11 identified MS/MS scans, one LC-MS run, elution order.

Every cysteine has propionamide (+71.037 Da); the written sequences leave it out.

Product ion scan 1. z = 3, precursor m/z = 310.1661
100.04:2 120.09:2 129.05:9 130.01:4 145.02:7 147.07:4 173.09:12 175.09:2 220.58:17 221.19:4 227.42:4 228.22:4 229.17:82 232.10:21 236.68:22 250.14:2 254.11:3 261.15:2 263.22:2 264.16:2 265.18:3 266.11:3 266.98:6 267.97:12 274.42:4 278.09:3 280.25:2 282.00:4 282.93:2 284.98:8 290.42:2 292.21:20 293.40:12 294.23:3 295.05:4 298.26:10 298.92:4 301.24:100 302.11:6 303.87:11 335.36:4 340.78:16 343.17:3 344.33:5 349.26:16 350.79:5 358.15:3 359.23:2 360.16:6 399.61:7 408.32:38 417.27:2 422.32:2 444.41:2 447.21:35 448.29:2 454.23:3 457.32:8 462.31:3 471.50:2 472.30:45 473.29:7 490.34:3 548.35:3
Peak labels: y1 175.09 | y4++ 229.17 | y2 232.10 | b4++ 236.68 | b6++ 349.26 | y3 360.16 | y7++ 408.32 | y4 457.32 | b4 472.30 | b4 M+1 473.29
Proposed peptide: IKDDPQGR - 0.99
Modifications: none
Precursor mass error: -1.0 ppm

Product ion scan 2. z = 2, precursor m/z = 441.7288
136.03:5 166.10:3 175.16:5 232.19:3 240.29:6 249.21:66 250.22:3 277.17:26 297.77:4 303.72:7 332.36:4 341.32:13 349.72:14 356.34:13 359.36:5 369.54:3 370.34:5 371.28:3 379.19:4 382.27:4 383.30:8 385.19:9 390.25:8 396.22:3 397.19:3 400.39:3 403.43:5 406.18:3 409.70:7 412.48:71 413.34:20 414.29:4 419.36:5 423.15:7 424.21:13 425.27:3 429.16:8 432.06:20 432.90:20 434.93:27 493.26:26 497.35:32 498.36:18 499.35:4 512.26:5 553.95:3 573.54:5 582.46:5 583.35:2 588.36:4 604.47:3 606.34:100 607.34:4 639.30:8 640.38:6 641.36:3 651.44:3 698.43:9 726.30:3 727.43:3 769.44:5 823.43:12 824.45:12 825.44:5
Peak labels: imm(Y) 136.03 | y1 175.16 | y2 232.19 | a2 249.21 | b2 277.17 | y3 379.19 | y6++ 385.19 | b3 390.25 | y4 493.26 | y5 606.34 | y5 M+1 607.34 | b5 651.44 | y6 769.44
Proposed peptide: LYLNM(ox)GR - 0.99
Modifications: oxidation on M5
Precursor mass error: +0.1 ppm

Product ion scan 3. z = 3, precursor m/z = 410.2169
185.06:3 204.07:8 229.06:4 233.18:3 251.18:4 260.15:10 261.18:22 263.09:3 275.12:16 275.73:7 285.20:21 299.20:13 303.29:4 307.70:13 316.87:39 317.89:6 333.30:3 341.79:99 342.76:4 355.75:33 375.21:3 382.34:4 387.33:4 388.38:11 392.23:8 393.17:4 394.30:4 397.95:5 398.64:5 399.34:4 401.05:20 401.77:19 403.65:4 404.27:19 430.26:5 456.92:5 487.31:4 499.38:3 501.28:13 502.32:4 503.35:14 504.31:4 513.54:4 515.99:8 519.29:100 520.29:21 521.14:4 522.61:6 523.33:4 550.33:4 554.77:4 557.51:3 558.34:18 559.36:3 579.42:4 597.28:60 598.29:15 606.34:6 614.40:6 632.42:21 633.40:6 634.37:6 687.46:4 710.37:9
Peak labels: b2 185.06 | y2 204.07 | y5++ 260.15 | b6++ or y3-H2O 299.20 | y6-H2O++ 307.70 | y6++ 316.87 | b7++ 355.75 | b4-H2O 375.21 | y4 404.27 | y5-H2O 501.28 | y5 519.29 | y5 M+1 520.29 | b6 597.28 | b6 M+1 598.29 | y6 632.42 | y6 M+1 633.40 | b7 710.37
Proposed peptide: ALHAGM(ox)IDSLGK - 0.98
Modifications: oxidation on M6
Precursor mass error: +0.6 ppm

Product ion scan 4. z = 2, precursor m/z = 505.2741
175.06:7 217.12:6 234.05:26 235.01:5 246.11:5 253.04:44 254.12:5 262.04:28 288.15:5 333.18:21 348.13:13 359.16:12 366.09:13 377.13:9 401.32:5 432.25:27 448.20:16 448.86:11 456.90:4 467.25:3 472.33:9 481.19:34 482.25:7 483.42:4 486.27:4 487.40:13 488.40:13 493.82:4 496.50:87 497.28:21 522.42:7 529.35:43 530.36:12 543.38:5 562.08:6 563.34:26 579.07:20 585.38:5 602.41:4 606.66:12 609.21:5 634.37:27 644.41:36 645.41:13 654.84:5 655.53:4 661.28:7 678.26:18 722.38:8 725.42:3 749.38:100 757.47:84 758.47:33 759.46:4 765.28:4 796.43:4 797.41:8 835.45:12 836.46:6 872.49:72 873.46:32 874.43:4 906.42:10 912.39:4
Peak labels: y1 175.06 | b2 253.04 | y2 288.15 | b3-H2O 348.13 | b3 366.09 | y3 401.32 | b4 481.19 | b4 M+1 482.25 | precursor-H2O++ 496.50 | y4 529.35 | y4 M+1 530.36 | b5 609.21 | y5 644.41 | y5 M+1 645.41 | b6 722.38 | y6 757.47 | y6 M+1 758.47 | b7 835.45 | b7 M+1 836.46 | y7 872.49 | y7 M+1 873.46
Proposed peptide: HDIDQLLR - 0.99
Modifications: none
Precursor mass error: -1.6 ppm

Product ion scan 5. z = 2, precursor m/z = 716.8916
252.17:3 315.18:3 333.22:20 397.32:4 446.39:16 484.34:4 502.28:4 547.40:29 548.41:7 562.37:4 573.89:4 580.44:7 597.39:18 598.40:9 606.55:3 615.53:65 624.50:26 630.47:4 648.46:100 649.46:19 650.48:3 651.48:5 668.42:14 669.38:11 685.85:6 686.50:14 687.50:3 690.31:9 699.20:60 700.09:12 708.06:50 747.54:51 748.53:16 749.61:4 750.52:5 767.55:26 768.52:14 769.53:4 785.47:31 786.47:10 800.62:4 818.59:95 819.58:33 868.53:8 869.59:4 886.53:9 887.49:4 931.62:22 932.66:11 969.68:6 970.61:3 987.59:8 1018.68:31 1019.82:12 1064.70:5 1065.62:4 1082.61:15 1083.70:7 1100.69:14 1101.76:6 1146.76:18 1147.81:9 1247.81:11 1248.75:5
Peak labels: y3-H2O 315.18 | y3 333.22 | b4-H2O 397.32 | y4 446.39 | b5-H2O 484.34 | b5 502.28 | y5 547.40 | y5 M+1 548.41 | y11++ 573.89 | b6-H2O 597.39 | b6 615.53 | y12++ 624.50 | y6-H2O 630.47 | y6 648.46 | y6 M+1 649.46 | b7-H2O 668.42 | b7 686.50 | b7 M+1 687.50 | precursor-H2O++ 708.06 | y7 747.54 | y7 M+1 748.53 | b8-H2O 767.55 | b8 785.47 | b8 M+1 786.47 | y8-H2O 800.62 | y8 818.59 | y8 M+1 819.58 | b9-H2O 868.53 | b9 886.53 | b9 M+1 887.49 | y9 931.62 | y9 M+1 932.66 | b10-H2O 969.68 | b10 987.59 | y10 1018.68 | y10 M+1 1019.82 | b11-H2O 1082.61 | b11 1100.69 | b11 M+1 1101.76 | y11 1146.76 | y11 M+1 1147.81 | y12 1247.81 | y12 M+1 1248.75
Proposed peptide: GQTQSLAVTTLGTR - 0.99
Modifications: none
Precursor mass error: +0.3 ppm

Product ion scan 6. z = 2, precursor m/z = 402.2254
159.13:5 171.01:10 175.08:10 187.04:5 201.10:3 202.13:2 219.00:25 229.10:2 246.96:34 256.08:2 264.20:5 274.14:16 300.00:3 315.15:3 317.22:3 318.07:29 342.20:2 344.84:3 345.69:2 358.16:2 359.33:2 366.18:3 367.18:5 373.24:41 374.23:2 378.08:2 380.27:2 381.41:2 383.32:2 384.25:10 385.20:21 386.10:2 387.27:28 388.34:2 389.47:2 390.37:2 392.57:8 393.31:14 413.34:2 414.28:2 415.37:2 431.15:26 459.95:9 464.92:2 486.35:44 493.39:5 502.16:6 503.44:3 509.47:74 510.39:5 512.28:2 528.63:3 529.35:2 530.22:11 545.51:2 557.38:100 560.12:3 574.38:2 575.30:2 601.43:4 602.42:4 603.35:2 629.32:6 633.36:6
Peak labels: y1 175.08 | a2 219.00 | b2-H2O 229.10 | b2 246.96 | y2 274.14 | b3-H2O 300.00 | b3 318.07 | y3 373.24 | y3 M+1 374.23 | precursor-H2O++ 393.31 | b4 431.15 | y4 486.35 | b5-H2O 512.28 | b5 530.22 | y5 557.38 | b6 629.32
Proposed peptide: DMALVVR - 0.99
Modifications: none
Precursor mass error: -1.1 ppm

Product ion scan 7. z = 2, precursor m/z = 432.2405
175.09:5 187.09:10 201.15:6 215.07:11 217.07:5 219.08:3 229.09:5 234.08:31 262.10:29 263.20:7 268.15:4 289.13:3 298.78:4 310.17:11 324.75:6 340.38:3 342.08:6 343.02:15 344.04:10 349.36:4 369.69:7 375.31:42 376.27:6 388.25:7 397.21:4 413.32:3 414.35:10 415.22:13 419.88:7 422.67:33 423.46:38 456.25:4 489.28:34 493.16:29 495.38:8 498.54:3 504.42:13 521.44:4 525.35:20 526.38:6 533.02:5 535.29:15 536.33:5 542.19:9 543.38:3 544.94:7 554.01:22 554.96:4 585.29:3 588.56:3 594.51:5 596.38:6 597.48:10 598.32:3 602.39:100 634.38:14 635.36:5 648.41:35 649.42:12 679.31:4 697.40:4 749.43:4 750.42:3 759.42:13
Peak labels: y1 175.09 | a2 234.08 | b2 or y2 262.10 | y3 or b3 375.31 | precursor-H2O++ 423.46 | y4 489.28 | y5 602.39 | y6 749.43
Proposed peptide: NFLNLSR - 0.99
Modifications: none
Precursor mass error: +0.4 ppm

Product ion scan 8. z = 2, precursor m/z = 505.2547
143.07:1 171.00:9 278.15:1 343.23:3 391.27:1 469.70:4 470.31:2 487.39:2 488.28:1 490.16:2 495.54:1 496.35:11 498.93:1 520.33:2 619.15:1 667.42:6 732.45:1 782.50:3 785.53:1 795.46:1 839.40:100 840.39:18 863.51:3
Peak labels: b2 171.00 | y2 278.15 | b4 343.23 | y3 391.27 | y8++ 469.70 | precursor-H2O++ 496.35 | y5 667.42 | y6 782.50 | y7 839.40 | y7 M+1 840.39 | b8 863.51
Proposed peptide: AVGDFELMK - 0.99
Modifications: none
Precursor mass error: -0.2 ppm

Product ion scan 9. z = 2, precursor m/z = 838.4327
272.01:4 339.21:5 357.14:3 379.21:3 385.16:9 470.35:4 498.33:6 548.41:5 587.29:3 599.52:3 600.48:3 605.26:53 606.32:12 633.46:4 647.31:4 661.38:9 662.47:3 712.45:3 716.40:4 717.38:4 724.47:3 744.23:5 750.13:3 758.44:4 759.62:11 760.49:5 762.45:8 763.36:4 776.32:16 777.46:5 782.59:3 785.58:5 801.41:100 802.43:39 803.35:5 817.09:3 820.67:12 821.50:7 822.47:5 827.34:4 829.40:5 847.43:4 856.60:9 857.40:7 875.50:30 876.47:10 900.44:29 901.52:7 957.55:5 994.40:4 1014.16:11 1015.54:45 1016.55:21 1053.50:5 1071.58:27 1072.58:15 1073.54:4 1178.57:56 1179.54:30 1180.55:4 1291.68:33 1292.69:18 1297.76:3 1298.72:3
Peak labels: a4 357.14 | y3 379.21 | b4 385.16 | a5 470.35 | b5 498.33 | y5-H2O 587.29 | y5 605.26 | y5 M+1 606.32 | a6 633.46 | b6 661.38 | b6 M+1 662.47 | y13++ 724.47 | b7-H2O 758.44 | b7 776.32 | b7 M+1 777.46 | y7 801.41 | y7 M+1 802.43 | precursor-H2O++ 829.40 | a8 847.43 | b8 875.50 | b8 M+1 876.47 | y8 900.44 | y8 M+1 901.52 | y9 1015.54 | y9 M+1 1016.55 | b10-H2O 1053.50 | b10 1071.58 | b10 M+1 1072.58 | y10 1178.57 | y10 M+1 1179.54 | y11 1291.68 | y11 M+1 1292.69 | b12 1297.76 | b12 M+1 1298.72
Proposed peptide: IDGVLYDVPVPETMK - 0.99
Modifications: none
Precursor mass error: -1.8 ppm

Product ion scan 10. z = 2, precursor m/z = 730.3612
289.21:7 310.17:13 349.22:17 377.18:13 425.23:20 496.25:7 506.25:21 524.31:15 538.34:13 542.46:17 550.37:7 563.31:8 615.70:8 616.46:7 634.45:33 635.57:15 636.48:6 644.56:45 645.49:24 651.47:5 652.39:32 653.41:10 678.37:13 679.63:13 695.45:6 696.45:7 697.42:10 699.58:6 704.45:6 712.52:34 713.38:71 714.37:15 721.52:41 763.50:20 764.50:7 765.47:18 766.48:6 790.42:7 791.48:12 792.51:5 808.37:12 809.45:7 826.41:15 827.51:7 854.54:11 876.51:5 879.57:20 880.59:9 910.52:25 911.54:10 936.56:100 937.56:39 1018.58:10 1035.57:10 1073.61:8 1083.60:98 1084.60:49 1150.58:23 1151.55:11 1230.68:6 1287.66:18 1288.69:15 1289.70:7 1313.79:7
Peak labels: b5 550.37 | y6 634.45 | y6 M+1 635.57 | b6 697.42 | precursor-H2O++ 721.52 | y7 763.50 | y7 M+1 764.50 | b7-H2O 808.37 | b7-H2O M+1 809.45 | b7 826.41 | b7 M+1 827.51 | y8 910.52 | y8 M+1 911.54 | y9 1073.61 | b12 1313.79
Proposed peptide: AVTDYFEPGSVFK - 0.99
Modifications: none
Precursor mass error: +3.3 ppm

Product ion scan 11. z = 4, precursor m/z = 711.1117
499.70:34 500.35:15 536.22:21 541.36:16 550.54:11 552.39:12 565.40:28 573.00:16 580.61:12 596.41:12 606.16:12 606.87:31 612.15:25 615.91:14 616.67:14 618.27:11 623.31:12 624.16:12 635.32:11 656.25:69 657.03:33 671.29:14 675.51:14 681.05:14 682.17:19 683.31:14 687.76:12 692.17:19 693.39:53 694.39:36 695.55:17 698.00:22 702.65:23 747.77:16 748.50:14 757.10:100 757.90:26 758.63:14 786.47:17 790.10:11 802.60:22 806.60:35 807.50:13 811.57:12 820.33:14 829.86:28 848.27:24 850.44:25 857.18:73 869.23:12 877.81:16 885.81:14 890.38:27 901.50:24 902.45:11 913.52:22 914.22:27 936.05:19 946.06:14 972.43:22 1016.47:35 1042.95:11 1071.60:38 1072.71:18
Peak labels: y4 552.39 | b13-H2O++ 606.87 | b13++ 615.91 | y13++ 757.10 | y6 786.47 | y14++ 806.60 | y15++ 857.18 | y7 901.50 | y7 M+1 902.45 | y16++ 913.52 | y8 972.43 | b11 1016.47 | y9 1071.60 | y9 M+1 1072.71
Proposed peptide: AVGSSQNISTAITVINTIVADSM(ox)DYVR - 0.90
Modifications: oxidation on M23
Precursor mass error: -1.7 ppm

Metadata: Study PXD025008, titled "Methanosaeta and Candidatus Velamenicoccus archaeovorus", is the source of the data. Metaproteomics of a methanogenic limonene-degrading enrichment culture containing Methanosaeta and the Omnitrophica (OP3) epibiont Candidatus Velamenicoccus archaeovorus, to study its predatory metabolism. Two replicate cultures were split by differential centrifugation into three cell fractions (10kS cells, 100S aggregates, 100S cells), each separated by SDS-PAGE into 10 gel slices. Experimental condition: run type: fraction series; organism: Methanosaeta and Candidatus Velamenicoccus archaeovorus (enrichment culture); material: cells; medium: methanogenic medium with limonene as carbon source; extract: 10 000 S pellet (10kS cells); fraction: gel slice 04. Enzymatic digestion was performed using trypsin. Instrument = LTQ Orbitrap Velos; fragmentation = CID. Fragments were measured at unit resolution, so match them within 0.5 m/z.